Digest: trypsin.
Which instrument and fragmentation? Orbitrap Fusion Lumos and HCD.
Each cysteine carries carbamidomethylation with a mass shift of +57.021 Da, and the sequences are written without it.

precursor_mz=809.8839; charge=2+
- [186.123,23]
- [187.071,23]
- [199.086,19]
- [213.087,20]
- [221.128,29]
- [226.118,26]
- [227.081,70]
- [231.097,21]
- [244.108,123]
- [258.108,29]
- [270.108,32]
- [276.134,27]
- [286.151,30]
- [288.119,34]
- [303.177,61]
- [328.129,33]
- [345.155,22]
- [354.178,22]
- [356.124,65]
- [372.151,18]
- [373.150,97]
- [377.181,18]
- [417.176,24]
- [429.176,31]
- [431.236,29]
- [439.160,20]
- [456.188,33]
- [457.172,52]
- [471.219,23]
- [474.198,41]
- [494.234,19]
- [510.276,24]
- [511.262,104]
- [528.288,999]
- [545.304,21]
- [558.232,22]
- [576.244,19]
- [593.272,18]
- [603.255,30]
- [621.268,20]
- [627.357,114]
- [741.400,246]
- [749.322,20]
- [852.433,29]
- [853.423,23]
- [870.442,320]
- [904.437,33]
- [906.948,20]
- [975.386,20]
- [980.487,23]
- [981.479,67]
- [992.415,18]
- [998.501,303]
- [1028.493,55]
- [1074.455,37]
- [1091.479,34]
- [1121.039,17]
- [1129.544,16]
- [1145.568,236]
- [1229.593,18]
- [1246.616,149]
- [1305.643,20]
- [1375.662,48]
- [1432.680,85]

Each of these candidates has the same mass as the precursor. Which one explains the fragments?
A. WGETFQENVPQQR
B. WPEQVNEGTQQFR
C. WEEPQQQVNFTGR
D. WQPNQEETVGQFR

(A)
Matched b and y ions: 18 for A, 1 for B, 1 for C and 1 for D.

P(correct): 99%
Ion assignments: 528.288: y4, 870.442: y7, 998.501: y8, 741.400: y6, 1145.568: y9, 1246.616: y10, 244.108: b2, 627.357: y5, 511.262: y4-NH3, 373.150: b3, 1432.680: y12, 981.479: y8-NH3, 303.177: y2, 1375.662: y11, 474.198: b4, 1074.455: b9-NH3, 1091.479: b9, 288.119: internal-GET, 456.188: b4-H2O, 270.108: internal-GET-H2O, 286.151: y2-NH3, 603.255: b5-H2O, 431.236: y3, 258.108: internal-QE, 852.433: y7-H2O, 276.134: internal-FQ, 226.118: internal-PQ, 510.276: y4-H2O, 187.071: internal-GE, 471.219: internal-QENV, 853.423: y7-NH3, 980.487: y8-H2O, 354.178: internal-PQQ, 345.155: a3, 231.097: internal-ET, 749.322: b6, 213.087: internal-ET-H2O, 621.268: b5, 975.386: b8-NH3, 992.415: b8, 377.181: internal-TFQ, 372.151: internal-QEN, 593.272: a5, 1229.593: y10-NH3